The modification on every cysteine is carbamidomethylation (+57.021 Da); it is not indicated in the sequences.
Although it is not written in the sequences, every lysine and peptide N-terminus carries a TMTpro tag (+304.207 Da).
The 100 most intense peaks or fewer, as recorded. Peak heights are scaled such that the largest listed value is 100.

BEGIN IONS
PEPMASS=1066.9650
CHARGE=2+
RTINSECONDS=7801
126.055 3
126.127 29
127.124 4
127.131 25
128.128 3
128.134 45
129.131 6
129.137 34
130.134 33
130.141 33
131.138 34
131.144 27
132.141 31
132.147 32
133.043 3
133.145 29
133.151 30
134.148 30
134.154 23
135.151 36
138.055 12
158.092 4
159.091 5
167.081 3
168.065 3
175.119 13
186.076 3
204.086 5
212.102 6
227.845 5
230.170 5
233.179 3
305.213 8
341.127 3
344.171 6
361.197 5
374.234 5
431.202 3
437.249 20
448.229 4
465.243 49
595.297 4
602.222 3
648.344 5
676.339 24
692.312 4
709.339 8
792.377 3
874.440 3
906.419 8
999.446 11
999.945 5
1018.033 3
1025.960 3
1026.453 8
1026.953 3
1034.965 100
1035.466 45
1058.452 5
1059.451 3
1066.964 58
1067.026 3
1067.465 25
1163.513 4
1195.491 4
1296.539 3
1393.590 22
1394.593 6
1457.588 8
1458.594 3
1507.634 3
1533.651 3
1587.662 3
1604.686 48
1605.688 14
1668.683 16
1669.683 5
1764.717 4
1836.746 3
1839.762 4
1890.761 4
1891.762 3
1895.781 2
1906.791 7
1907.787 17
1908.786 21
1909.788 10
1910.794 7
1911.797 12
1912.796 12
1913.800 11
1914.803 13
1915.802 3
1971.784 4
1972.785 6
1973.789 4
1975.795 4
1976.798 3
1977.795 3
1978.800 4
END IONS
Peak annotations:
ion	m/z
y1 +R	175.119
y2 +W	361.197
y3 +S	448.229
y4 +F	595.297
y5 +N	709.339
y11	1457.588
y13 +PN	1668.683
b1 +C	465.243
b3 +PN	676.339
b5 +PT	874.440
b7 +CE	1163.513
y1-NH3	158.092
y2-NH3	344.171
y3-NH3	431.202
y5-NH3	692.312
y6-CH4SO	792.377
y7-CH4SO	906.419
y8-CH4SO	1035.466
y9-CH4SO	1195.491
y10-CH4SO	1296.539
y11-CH4SO	1393.590
y12-CH4SO	1507.634
y13-CH4SO	1604.686
a1	437.249
a3	648.344
prec-CH4SO^2+	1034.965
prec-NH3^2+	1058.452
prec^2+	1066.964
internal PTCEN	602.222
imm. C(cam)	133.043
imm. W	159.091
cleaved tag	305.213
reporter	126.127
reporter	127.124
reporter	127.131
reporter	128.128
reporter	128.134
reporter	129.131
reporter	129.137
reporter	130.134
reporter	130.141
reporter	131.138
reporter	131.144
reporter	132.141
reporter	132.147
reporter	133.145
reporter	133.151
reporter	134.148
reporter	134.154
reporter	135.151
prec^2+ iso1	1067.465
y11-CH4SO iso1	1394.593
y11 iso1	1458.594
y13-CH4SO iso1	1605.688
y13 iso1	1669.683
Proposed peptides:
1) CPNPTCENM[Oxidation]NFSWR | firm, 99%
Formula: C83[13C]7H134N24[15N]2O28S3
Monoisotopic mass: 2131.9199 Da
Precursor error: -2.1 ppm
Bonds covered: 9 of 13
Organism: Homo sapiens
Observed mass: 2131.915 Da

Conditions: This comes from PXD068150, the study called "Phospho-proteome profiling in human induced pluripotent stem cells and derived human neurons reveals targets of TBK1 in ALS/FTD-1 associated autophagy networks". In terms of species, the sample is from Homo sapiens. The sample: method: TMTpro 18-plex, Orbitrap HCD MS2. The peptides come from proteins digested with trypsin. Ion dissociation was performed by HCD.